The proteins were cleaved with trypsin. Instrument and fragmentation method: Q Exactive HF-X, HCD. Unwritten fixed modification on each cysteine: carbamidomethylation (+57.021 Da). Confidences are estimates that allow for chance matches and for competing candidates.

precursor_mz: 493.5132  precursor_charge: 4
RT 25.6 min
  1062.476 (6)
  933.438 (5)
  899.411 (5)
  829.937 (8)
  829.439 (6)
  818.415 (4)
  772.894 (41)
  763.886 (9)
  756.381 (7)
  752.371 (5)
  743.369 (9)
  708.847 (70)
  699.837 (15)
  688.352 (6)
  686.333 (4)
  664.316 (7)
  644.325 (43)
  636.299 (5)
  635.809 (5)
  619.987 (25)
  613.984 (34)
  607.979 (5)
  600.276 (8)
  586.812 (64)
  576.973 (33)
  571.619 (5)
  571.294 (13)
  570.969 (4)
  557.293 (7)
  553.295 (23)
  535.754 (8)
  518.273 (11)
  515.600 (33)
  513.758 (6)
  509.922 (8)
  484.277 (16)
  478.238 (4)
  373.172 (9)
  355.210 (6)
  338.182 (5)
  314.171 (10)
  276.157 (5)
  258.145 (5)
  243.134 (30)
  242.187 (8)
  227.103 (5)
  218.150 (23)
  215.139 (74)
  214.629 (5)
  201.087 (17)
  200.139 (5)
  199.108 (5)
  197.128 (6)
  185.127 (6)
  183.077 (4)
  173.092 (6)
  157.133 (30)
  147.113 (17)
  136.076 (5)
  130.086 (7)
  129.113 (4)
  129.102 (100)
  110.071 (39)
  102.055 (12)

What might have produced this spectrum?
1. LEALKEN[+0.9840]GGARLAEYHAK | near certain, 99%

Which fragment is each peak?
147.113 -> y1; 218.150 -> y2; 355.210 -> y3; 518.273 -> y4; 586.812 -> y11++; 644.325 -> y12++; 708.847 -> y13++; 772.894 -> y14++; 515.600 -> y14+++; 829.439 -> y15++; 553.295 -> y15+++; 576.973 -> y16+++; 619.987 -> y17+++; 243.134 -> b2; 314.171 -> b3; 129.102 -> y1-H2O; 130.086 -> y1-NH3; 200.139 -> y2-H2O; 338.182 -> y3-NH3; 635.809 -> y12-NH3++; 699.837 -> y13-H2O++; 763.886 -> y14-H2O++; 215.139 -> a2; 157.133 -> int(AL-CO); 173.092 -> int(EA-CO); 183.077 -> int(EA-H2O); 185.127 -> int(AL); 201.087 -> int(EA); 242.187 -> int(LK); 258.145 -> int(KE); 373.172 -> int(KEN[+0.9840]); 102.055 -> Imm-E; 110.071 -> Imm-H; 129.113 -> Imm-R; 136.076 -> Imm-Y; 829.937 -> y15++ M+1

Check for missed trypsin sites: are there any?
2: after K5 and R11.

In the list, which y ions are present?
y1, y2, y3, y4, y11, y12, y13, y14, y15, y16 and y17.

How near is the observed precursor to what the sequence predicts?
The error is +0.8 ppm, given a calculated m/z of 493.5128.

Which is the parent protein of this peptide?
Apolipoprotein A-I (APOA1, P02647), residues 202 to 219.